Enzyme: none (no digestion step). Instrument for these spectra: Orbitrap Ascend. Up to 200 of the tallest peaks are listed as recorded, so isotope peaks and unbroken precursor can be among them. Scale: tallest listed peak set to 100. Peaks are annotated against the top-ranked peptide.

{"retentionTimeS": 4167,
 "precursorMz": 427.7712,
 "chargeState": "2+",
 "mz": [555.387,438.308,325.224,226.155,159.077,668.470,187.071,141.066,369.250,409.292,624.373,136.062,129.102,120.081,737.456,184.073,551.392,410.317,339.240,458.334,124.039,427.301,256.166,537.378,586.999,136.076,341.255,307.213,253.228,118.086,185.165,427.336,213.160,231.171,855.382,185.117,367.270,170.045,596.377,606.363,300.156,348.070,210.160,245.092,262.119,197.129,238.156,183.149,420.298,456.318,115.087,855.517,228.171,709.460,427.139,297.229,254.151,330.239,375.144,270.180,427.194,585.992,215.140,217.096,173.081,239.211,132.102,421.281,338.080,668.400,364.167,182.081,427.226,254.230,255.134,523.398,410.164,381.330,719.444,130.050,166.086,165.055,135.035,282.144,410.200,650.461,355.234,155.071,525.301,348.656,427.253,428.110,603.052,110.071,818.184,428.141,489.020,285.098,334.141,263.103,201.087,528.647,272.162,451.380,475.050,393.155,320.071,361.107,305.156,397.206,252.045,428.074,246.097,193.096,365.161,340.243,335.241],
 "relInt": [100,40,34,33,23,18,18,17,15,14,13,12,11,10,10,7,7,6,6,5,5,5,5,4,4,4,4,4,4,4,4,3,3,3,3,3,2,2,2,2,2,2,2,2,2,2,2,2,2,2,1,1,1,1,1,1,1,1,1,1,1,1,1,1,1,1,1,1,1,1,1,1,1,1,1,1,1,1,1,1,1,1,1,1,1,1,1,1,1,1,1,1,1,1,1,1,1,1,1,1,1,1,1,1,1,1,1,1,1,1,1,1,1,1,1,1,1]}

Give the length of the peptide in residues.
A total of 8 residues.

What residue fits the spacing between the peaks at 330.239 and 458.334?
Gap of 128.095 observed, consistent with residue mass 128.095 for lysine (K).

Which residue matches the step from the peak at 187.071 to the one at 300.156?
The interval measures 113.085 and matches leucine or isoleucine (L/I), residue mass 113.084.

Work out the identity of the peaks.
y1 = 118.086, y2 = 231.171, y3 = 330.239, y4 = 458.334, y5 = 555.387, y6 = 668.470, b2 = 187.071, b3 = 300.156, b4 = 397.206, b5 = 525.301, b6 = 624.373, b7 = 737.456, y2-H2O = 213.160, b3-H2O = 282.144, b5-H2O²⁺ = 254.151, b6-H2O = 606.363, b7-H2O = 719.444, a2 = 159.077, a3 = 272.162, a6 = 596.377, a7 = 709.460, int PK = 226.155, int KV = 228.171, int PKV = 325.224, int IPK = 339.240, int KVL = 341.255, int IPKV = 438.308, int IPK 13C = 340.243

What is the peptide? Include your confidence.
1) GEIPKVLV, probability 99%